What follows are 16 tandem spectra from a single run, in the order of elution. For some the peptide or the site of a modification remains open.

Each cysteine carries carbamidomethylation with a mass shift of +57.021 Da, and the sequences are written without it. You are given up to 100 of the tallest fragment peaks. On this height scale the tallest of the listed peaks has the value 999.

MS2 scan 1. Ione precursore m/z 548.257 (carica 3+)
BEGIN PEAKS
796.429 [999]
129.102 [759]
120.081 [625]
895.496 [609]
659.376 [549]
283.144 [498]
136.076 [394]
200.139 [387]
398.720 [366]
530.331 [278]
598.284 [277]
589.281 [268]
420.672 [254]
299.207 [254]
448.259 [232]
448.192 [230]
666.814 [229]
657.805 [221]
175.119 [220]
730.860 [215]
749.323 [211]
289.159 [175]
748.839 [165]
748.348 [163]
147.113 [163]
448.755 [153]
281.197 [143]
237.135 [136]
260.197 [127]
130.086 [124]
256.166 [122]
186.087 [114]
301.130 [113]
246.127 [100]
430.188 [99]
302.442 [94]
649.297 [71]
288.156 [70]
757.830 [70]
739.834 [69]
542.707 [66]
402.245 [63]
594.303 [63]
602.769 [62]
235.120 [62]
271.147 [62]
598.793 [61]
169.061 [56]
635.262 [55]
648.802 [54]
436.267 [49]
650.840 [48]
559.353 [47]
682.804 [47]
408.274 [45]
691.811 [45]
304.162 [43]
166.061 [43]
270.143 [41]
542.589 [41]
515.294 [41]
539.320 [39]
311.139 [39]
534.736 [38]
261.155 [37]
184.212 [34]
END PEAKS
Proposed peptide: FYHPEKEDGKLNK and a calcium ion in place of two protons (+37.947 Da), position not fixed by the fragments - probable, 90%
Assignments:
147.113 → y1
261.155 → y2
559.353 → y5
598.284 → y10++
666.814 → y11++
748.348 → y12++
311.139 → b2
448.192 → b3
420.672 → b6++
542.707 → b8++
635.262 → b10++
691.811 → b11++
129.102 → y1-H2O
130.086 → y1-NH3
589.281 → y10-H2O++
657.805 → y11-H2O++
430.188 → b3-H2O
682.804 → b11-H2O++
283.144 → a2
299.207 → internal GKL
120.081 → F immonium
136.076 → Y immonium

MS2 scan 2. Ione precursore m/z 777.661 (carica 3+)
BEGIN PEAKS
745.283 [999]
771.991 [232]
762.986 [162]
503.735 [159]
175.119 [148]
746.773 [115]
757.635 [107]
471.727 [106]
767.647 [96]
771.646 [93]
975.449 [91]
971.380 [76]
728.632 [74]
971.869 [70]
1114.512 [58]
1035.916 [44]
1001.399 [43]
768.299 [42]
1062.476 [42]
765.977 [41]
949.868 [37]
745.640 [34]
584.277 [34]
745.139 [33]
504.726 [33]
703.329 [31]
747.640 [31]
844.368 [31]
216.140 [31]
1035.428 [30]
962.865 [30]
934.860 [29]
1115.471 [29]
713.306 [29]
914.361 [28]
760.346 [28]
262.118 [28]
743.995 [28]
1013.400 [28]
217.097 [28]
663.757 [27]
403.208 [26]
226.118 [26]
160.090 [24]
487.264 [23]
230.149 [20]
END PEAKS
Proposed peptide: FNKNNEGTYYSPNYNPQSR plus a calcium ion in place of two protons (+37.947 Da), site not determined - uncertain, 40%
Assignments:
175.119 → y1
487.264 → y4
975.449 → y8
1062.476 → y9
914.361 → y15++
262.118 → b2
971.380 → b16++
1035.428 → b17++
584.277 → y5-NH3
962.865 → b16-NH3++
771.646 → precursor-H2O+++
771.991 → precursor-NH3+++

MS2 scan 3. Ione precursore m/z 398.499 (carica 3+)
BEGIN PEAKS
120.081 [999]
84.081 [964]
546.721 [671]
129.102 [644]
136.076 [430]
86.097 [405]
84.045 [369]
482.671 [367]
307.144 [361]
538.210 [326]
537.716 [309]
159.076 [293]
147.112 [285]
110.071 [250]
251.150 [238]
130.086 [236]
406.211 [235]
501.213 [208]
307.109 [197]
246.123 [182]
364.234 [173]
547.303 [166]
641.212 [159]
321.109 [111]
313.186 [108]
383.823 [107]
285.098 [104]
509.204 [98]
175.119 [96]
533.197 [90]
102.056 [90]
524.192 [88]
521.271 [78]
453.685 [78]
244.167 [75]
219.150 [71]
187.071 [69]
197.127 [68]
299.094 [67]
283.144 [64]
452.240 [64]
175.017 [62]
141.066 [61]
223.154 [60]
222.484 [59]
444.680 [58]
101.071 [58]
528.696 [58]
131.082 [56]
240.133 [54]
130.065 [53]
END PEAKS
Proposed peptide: TGESVEFVCK, carrying a calcium ion in place of two protons (+37.947 Da) at an undetermined site - probable, 90%
Assignments:
147.112 → y1
307.144 → y2
406.211 → y3
453.685 → y7++
546.721 → y9++
159.076 → b2
641.212 → b6
129.102 → y1-H2O
130.086 → y1-NH3
444.680 → y7-H2O++
509.204 → y8-H2O++
537.716 → y9-H2O++
538.210 → y9-NH3++
141.066 → b2-H2O
131.082 → a2
84.045 → E-H2O immonium
84.081 → K-NH3 immonium
102.056 → E immonium
120.081 → F immonium

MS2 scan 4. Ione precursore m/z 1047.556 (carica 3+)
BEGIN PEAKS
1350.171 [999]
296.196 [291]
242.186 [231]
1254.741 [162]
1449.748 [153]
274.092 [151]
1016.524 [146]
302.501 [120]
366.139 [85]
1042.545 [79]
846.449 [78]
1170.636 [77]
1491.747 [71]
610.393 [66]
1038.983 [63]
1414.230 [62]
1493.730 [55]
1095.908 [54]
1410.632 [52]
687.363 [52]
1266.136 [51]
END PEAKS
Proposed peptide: VTIKPAPETEKRPQ[+0.9840]DAKNTMILEICTR - uncertain, 40%; or VTIKPAPETEKR[+0.9840]PQDAKNTMILEICTR - outside chance, 5%
Assignments (best match):
1449.748 → y12
1266.136 → y21++
1350.171 → y23++
1414.230 → y24++
610.393 → b6
846.449 → b15++
296.196 → b3-H2O
242.186 → internal IK

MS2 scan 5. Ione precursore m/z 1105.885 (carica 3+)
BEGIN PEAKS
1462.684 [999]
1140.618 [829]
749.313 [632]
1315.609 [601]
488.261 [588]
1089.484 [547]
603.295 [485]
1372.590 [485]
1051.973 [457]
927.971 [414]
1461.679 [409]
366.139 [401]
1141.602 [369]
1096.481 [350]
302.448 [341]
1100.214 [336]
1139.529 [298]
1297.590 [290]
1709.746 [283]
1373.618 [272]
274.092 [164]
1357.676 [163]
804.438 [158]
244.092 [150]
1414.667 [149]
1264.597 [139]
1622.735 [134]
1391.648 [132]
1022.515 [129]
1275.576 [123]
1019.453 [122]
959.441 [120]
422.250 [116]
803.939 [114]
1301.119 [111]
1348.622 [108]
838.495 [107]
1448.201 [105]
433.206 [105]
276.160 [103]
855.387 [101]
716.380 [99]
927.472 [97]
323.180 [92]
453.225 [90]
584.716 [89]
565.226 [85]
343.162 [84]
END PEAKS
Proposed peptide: KGHVLFRPTVSQQQSCPTCSTSLLN[+0.9840]GHFK - probable, 90%
Assignments:
488.261 → y4
603.295 → y5
716.380 → y6
1264.597 → y11
1462.684 → y13
1622.735 → y14
1709.746 → y15
855.387 → y15++
323.180 → b3
422.250 → b4
838.495 → b7
803.939 → b14++
927.472 → b16++
1414.667 → b25++
1348.622 → y12-NH3
1100.214 → precursor-NH3+++
804.438 → b14++ isotope

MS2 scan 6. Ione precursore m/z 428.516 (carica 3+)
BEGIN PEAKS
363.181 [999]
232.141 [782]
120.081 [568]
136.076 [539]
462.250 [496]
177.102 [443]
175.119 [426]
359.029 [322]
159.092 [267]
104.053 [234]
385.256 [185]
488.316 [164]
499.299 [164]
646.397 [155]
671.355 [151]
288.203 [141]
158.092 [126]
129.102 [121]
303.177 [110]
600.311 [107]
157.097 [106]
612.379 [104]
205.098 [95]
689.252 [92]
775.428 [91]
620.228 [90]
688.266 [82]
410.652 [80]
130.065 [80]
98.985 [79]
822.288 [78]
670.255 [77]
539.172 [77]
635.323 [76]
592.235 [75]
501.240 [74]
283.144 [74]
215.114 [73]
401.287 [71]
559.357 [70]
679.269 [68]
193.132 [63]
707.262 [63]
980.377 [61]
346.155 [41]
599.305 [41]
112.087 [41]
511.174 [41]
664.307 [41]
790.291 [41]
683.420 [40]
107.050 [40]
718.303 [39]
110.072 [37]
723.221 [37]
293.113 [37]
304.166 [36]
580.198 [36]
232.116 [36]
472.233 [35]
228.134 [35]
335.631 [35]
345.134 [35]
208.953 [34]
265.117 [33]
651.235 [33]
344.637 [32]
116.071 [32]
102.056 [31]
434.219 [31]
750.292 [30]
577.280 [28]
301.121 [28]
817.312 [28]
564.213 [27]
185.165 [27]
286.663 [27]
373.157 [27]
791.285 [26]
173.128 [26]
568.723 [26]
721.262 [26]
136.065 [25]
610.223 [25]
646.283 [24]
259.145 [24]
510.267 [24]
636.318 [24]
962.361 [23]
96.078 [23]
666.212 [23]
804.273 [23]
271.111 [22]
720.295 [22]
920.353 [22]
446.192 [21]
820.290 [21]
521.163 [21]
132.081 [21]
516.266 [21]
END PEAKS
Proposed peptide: VGFYESDVMGR with an aluminium ion in place of three protons (+23.958 Da) (unlocalised) - probable, 90%
Assignments:
175.119 → y1
232.141 → y2
363.181 → y3
462.250 → y4
577.280 → y5
664.307 → y6
817.312 → y7
980.377 → y8
157.097 → b2
304.166 → b3
620.228 → b5
707.262 → b6
822.288 → b7
158.092 → y1-NH3
215.114 → y2-NH3
346.155 → y3-NH3
962.361 → y8-H2O
689.252 → b6-H2O
804.273 → b7-H2O
129.102 → a2
592.235 → a5
679.269 → a6
177.102 → internal GF-CO
205.098 → internal GF
521.163 → internal GFYE[+23.9581]
104.053 → M immonium
112.087 → R-NH3 immonium
120.081 → F immonium
136.076 → Y immonium

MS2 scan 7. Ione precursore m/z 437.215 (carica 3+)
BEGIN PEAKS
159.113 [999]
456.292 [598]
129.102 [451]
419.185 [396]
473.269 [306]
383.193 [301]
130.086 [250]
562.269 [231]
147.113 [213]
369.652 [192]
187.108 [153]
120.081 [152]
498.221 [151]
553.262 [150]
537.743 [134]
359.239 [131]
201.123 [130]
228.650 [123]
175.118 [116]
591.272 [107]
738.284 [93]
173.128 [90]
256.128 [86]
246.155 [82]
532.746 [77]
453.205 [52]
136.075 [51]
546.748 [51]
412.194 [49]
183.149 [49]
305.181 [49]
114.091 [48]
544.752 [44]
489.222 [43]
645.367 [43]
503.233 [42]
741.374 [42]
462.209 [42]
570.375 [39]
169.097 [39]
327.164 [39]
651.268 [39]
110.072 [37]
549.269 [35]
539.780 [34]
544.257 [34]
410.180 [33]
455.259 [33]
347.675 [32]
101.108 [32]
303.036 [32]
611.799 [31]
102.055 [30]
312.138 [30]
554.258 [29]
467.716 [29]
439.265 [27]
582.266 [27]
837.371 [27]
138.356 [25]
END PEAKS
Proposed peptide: SVSLPSLDPASAK, carrying a calcium ion in place of two protons (+37.947 Da) at an undetermined site - probable, 90%
Assignments:
147.113 → y1
305.181 → y3
473.269 → y5
462.209 → y9++
562.269 → y11++
611.799 → y12++
187.108 → b2
837.371 → b8
129.102 → y1-H2O
130.086 → y1-NH3
201.123 → y2-NH3
455.259 → y5-H2O
453.205 → y9-H2O++
553.262 → y11-H2O++
169.097 → b2-H2O
256.128 → b3-H2O
159.113 → a2
327.164 → internal PASA
101.108 → K immonium

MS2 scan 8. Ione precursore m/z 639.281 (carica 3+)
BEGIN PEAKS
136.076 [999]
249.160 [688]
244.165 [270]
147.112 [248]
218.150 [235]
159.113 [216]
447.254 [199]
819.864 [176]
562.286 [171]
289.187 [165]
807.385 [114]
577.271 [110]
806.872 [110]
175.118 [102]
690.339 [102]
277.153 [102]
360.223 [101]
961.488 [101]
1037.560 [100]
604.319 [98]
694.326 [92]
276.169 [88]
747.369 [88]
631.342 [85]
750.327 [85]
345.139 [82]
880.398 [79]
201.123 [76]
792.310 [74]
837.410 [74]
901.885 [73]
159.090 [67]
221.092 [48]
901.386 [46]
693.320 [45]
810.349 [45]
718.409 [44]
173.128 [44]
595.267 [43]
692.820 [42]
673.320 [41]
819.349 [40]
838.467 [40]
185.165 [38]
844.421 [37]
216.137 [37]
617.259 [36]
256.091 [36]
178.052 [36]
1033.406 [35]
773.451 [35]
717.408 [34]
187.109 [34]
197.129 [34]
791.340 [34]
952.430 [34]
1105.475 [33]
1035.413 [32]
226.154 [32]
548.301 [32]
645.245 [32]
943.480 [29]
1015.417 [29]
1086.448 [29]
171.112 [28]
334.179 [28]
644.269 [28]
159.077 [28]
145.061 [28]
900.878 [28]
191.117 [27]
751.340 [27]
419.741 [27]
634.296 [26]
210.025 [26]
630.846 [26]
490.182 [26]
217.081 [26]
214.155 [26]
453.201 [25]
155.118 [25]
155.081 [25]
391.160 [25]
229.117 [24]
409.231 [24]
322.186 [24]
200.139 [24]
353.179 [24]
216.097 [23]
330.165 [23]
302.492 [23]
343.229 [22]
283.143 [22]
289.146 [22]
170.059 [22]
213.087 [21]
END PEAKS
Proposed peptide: LYGSEAFATDFQDSAAAK, carrying an aluminium ion in place of three protons (+23.958 Da) at an undetermined site - probable, 90%
Assignments:
147.112 → y1
218.150 → y2
289.187 → y3
360.223 → y4
447.254 → y5
562.286 → y6
690.339 → y7
837.410 → y8
952.430 → y9
901.885 → y17++
277.153 → b2
334.179 → b3
645.245 → b6
792.310 → b7
200.139 → y2-H2O
201.123 → y2-NH3
673.320 → y7-NH3
249.160 → a2
145.061 → internal GS
159.077 → internal SA
217.081 → internal TD
221.092 → internal YG
345.139 → internal DSAA
391.160 → internal DFQ
136.076 → Y immonium

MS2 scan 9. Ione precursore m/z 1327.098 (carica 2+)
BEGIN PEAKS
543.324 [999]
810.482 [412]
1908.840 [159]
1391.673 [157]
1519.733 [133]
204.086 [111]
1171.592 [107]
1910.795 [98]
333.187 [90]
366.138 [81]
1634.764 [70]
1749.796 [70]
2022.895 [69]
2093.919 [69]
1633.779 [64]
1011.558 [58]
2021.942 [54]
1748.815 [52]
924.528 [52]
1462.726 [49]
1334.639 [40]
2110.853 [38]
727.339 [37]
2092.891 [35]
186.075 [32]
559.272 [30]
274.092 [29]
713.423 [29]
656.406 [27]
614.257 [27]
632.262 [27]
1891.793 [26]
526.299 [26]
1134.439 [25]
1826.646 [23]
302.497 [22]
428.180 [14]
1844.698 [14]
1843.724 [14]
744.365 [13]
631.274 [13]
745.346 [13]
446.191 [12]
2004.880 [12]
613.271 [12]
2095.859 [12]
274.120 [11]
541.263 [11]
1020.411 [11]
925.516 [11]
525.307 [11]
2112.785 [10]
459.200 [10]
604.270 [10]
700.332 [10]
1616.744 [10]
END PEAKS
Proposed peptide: WSGQTAICDNGAGYCSNPGIPIGTR as its M+1 isotope - uncertain, 40%; or WSGQTAICDN[+0.9840]GAGYCSNPGIPIGTR - outside chance, 20%
Assignments (best match):
333.187 → y3
543.324 → y5
656.406 → y6
713.423 → y7
810.482 → y8
924.528 → y9
1011.558 → y10
1171.592 → y11
1334.639 → y12
1391.673 → y13
1462.726 → y14
1519.733 → y15
1633.779 → y16
1748.815 → y17
1908.840 → y18
2021.942 → y19
274.120 → b2
459.200 → b4
631.274 → b6
744.365 → b7
525.307 → y5-H2O
526.299 → y5-NH3
1616.744 → y16-NH3
1891.793 → y18-NH3
2004.880 → y19-NH3
613.271 → b6-H2O
614.257 → b6-NH3
727.339 → b7-NH3

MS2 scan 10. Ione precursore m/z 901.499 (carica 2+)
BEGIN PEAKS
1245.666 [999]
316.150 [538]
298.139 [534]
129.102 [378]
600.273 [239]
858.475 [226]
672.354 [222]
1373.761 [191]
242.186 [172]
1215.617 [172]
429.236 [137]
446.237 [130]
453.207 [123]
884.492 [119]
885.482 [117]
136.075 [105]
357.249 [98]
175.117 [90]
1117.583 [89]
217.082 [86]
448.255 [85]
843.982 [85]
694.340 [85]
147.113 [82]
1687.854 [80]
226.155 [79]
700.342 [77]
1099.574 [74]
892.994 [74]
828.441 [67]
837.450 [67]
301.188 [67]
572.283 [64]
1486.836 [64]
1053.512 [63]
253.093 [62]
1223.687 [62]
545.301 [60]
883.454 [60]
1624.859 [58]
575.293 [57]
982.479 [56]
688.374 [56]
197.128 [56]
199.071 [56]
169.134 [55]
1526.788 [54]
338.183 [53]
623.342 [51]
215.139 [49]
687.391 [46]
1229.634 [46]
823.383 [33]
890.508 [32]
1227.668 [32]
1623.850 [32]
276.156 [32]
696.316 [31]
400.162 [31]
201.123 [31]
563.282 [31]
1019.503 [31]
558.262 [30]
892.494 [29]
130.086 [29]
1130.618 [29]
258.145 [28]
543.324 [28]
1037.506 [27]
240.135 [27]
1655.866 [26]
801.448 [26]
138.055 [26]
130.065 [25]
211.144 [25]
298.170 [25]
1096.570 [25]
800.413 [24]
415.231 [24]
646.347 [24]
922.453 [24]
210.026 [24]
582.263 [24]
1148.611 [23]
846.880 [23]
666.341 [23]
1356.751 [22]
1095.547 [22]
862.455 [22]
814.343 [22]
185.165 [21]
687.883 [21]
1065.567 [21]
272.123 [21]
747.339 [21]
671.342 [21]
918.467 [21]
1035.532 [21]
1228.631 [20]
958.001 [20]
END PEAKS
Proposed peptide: DTVIKPLLVEPEGLEK with a sodium ion in place of a proton (+21.982 Da) (unlocalised) - probable, 90%
Assignments:
147.113 → y1
276.156 → y2
575.293 → y5
672.354 → y6
823.383 → y7
922.453 → y8
1035.532 → y9
1148.611 → y10
1245.666 → y11
623.342 → y11++
1373.761 → y12
687.391 → y12++
1486.836 → y13
843.982 → y15++
217.082 → b2
316.150 → b3
429.236 → b4
1356.751 → b12
1655.866 → b15
828.441 → b15++
129.102 → y1-H2O
130.086 → y1-NH3
258.145 → y2-H2O
453.207 → y8-NH3++
1130.618 → y10-H2O
1227.668 → y11-H2O
1228.631 → y11-NH3
199.071 → b2-H2O
298.139 → b3-H2O
892.494 → precursor-H2O++
892.994 → precursor-NH3++
201.123 → internal TV
211.144 → internal PL
226.155 → internal KP
242.186 → internal IK

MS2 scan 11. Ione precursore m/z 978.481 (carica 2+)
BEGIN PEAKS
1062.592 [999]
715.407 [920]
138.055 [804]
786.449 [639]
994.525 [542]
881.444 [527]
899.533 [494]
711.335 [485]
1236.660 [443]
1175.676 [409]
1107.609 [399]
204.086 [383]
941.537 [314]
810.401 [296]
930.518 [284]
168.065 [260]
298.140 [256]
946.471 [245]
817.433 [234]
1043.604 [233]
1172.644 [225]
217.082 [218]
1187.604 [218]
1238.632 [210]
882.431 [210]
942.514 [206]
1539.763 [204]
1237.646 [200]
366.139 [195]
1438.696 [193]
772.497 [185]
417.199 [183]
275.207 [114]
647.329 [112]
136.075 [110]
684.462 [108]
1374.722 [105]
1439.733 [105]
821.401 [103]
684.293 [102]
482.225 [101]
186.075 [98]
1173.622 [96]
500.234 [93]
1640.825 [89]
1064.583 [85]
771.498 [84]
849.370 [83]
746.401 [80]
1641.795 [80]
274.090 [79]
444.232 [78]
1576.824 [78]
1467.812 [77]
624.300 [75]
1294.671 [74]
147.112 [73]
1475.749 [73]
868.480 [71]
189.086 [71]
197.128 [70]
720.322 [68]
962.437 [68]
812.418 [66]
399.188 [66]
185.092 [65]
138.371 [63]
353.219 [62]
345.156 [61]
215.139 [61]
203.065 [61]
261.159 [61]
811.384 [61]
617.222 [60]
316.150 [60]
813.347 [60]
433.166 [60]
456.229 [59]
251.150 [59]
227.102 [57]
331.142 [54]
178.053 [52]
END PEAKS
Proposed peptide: DSITTW[+15.9949]EILAVSM[+15.9949]SDKK - probable, 90%
Assignments:
147.112 → y1
275.207 → y2
624.300 → y5
711.335 → y6
810.401 → y7
881.444 → y8
994.525 → y9
1107.609 → y10
1236.660 → y11
1438.696 → y12
1539.763 → y13
1640.825 → y14
203.065 → b2
316.150 → b3
417.199 → b4
720.322 → b6
849.370 → b7
962.437 → b8
746.401 → y7-CH4SO
1043.604 → y10-CH4SO
1172.644 → y11-CH4SO
1374.722 → y12-CH4SO
1576.824 → y14-CH4SO
298.140 → b3-H2O
399.188 → b4-H2O
500.234 → b5-H2O

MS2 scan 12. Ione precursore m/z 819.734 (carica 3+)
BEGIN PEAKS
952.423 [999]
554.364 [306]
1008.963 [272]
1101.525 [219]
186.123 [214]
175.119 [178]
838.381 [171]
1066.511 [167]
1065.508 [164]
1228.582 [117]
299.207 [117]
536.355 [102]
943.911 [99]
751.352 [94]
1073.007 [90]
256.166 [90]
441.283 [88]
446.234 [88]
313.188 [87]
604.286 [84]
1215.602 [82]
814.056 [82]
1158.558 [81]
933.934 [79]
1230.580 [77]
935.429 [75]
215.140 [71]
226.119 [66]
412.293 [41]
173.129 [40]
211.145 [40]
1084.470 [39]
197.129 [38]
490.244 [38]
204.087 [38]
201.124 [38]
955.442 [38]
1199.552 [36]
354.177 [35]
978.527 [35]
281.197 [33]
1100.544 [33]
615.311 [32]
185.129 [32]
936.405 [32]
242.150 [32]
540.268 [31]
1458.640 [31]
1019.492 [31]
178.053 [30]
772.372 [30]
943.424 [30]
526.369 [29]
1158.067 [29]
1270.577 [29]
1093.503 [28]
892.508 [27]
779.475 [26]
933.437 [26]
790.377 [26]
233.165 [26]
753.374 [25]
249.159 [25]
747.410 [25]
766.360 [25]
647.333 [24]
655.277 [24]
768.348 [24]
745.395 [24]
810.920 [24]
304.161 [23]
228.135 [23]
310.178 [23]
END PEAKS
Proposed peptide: AALGKLPQQANDYLNSFNWER, carrying a sodium ion in place of a proton (+21.982 Da) at an undetermined site - probable, 90%
Assignments:
175.119 → y1
304.161 → y2
490.244 → y3
604.286 → y4
751.352 → y5
838.381 → y6
952.423 → y7
1065.508 → y8
1228.582 → y9
1008.963 → y16++
1073.007 → y17++
1101.525 → y18++
1158.067 → y19++
256.166 → b3
313.188 → b4
441.283 → b5
554.364 → b6
779.475 → b8
615.311 → b12++
943.424 → y15-H2O++
943.911 → y15-NH3++
536.355 → b6-H2O
526.369 → a6
814.056 → precursor-NH3+++
185.129 → internal AL
186.123 → internal GK
211.145 → internal LP
226.119 → internal PQ
228.135 → internal LN
242.150 → internal ALG
299.207 → internal LGK
354.177 → internal PQQ
412.293 → internal LGKL
1066.511 → y8 isotope

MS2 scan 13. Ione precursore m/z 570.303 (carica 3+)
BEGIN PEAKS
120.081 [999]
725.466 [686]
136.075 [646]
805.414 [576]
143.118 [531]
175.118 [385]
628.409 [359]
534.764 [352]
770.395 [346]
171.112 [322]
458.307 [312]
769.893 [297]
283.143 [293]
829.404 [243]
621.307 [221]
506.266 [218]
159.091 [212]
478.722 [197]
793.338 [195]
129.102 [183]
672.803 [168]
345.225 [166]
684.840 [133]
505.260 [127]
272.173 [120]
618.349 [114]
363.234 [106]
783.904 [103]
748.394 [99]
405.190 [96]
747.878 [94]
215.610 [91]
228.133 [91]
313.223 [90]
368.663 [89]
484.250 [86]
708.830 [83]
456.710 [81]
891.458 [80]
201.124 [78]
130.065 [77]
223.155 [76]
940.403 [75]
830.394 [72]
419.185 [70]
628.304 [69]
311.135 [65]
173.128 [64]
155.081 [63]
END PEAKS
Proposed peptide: VAGLLEDTFPGLLGLR with a calcium ion in place of two protons (+37.947 Da) (unlocalised) - probable, 90%
Assignments:
175.118 → y1
345.225 → y3
458.307 → y4
628.409 → y6
725.466 → y7
363.234 → y7++
628.304 → y11++
684.840 → y12++
769.893 → y14++
805.414 → y15++
171.112 → b2
228.133 → b3
143.118 → a2
155.081 → internal PG
120.081 → F immonium
770.395 → y14++ isotope

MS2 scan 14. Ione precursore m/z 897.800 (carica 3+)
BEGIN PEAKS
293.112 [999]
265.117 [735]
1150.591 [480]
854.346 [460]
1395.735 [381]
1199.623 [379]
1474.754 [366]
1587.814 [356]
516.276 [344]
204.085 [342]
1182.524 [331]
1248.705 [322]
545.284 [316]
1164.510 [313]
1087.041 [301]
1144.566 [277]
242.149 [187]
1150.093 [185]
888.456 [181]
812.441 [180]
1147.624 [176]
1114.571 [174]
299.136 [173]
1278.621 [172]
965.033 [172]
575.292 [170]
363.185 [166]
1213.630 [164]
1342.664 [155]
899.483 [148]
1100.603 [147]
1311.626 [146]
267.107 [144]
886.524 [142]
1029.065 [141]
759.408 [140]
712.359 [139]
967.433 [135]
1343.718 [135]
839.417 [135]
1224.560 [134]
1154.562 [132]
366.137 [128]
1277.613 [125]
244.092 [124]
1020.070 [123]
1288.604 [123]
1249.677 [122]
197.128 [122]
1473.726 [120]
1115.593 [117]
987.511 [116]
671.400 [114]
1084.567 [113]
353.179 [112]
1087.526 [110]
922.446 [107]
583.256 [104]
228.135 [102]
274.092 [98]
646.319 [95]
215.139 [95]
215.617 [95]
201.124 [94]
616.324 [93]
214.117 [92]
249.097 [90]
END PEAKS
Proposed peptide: YEVDQQIQVLMDKLVELAHQYK as its M+1 isotope - probable, 85%
Assignments:
575.292 → y4
646.319 → y5
759.408 → y6
888.456 → y7
987.511 → y8
1100.603 → y9
1343.718 → y11
1474.754 → y12
1587.814 → y13
1150.093 → y19++
1199.623 → y20++
293.112 → b2
899.483 → y15-NH3++
1020.070 → y17-NH3++
265.117 → a2
1150.591 → y19++ isotope

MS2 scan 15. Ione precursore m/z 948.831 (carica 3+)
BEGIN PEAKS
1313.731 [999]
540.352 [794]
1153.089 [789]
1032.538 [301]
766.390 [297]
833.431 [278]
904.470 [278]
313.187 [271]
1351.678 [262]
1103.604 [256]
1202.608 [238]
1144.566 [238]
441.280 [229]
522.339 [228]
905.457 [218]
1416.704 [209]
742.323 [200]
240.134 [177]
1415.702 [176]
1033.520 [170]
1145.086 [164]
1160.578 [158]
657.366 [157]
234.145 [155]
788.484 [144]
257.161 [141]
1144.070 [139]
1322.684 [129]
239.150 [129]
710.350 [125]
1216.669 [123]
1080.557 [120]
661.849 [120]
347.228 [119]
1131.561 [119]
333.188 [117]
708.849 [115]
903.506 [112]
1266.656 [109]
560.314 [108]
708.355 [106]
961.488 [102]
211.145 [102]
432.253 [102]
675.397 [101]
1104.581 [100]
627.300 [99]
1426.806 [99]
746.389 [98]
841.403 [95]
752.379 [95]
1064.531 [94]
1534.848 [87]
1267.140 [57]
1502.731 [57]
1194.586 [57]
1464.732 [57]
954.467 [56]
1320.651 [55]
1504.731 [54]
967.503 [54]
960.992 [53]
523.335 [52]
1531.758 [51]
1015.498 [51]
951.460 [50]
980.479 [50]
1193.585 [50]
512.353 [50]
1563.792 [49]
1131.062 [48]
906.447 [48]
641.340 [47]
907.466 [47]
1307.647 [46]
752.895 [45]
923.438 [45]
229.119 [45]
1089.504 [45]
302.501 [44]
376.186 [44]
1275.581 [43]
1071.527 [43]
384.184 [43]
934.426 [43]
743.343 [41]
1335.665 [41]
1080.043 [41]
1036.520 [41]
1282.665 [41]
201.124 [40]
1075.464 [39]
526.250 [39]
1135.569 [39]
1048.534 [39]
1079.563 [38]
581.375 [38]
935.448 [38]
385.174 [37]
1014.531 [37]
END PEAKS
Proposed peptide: LAQKVPTADLEDVLPLAEDITNILSK + a calcium ion in place of two protons (+37.947 Da) (site open) - probable, 90%
Assignments:
234.145 → y2
347.228 → y3
675.397 → y6
788.484 → y7
903.506 → y8
1032.538 → y9
1103.604 → y10
1216.669 → y11
1313.731 → y12
657.366 → y12++
1426.806 → y13
904.470 → y16++
960.992 → y17++
1153.089 → y21++
1202.608 → y22++
1266.656 → y23++
313.187 → b3
441.280 → b4
540.352 → b5
1531.758 → b14
766.390 → b14++
1014.531 → y9-H2O
1144.070 → y21-H2O++
1144.566 → y21-NH3++
1193.585 → y22-H2O++
522.339 → b5-H2O
512.353 → a5
201.124 → internal LS
211.145 → internal LP
229.119 → internal DL
257.161 → internal QK
526.250 → internal PLAED
961.488 → y17++ isotope

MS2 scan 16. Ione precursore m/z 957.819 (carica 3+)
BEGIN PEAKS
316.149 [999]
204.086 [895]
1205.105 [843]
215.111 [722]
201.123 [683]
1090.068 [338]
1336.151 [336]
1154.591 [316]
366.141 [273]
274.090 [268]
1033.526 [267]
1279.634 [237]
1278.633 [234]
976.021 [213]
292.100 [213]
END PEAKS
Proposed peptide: SLDFTELDVAAEKIDRFMQ[+0.9840]AVTGWK - favoured, 70%
Assignments:
976.021 → y17++
1033.526 → y18++
1090.068 → y19++
1154.591 → y20++
1205.105 → y21++
1278.633 → y22++
1336.151 → y23++
201.123 → b2
316.149 → b3

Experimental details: The sample under study is from Homo sapiens. Plasma proteomics of biologic-naive axial spondyloarthritis patients before and during treatment with the TNF inhibitor adalimumab, sampled at baseline, day 3-5, week 2 and week 14. Patients were classified as responders or non-responders by ASAS20 at week 14 to find markers of treatment effect and response. Sample details: material: depleted plasma; time: baseline; treatment: none (pre-treatment); clinical group: axial spondyloarthritis, responder. Protease used: trypsin. Spectra from Q Exactive HF.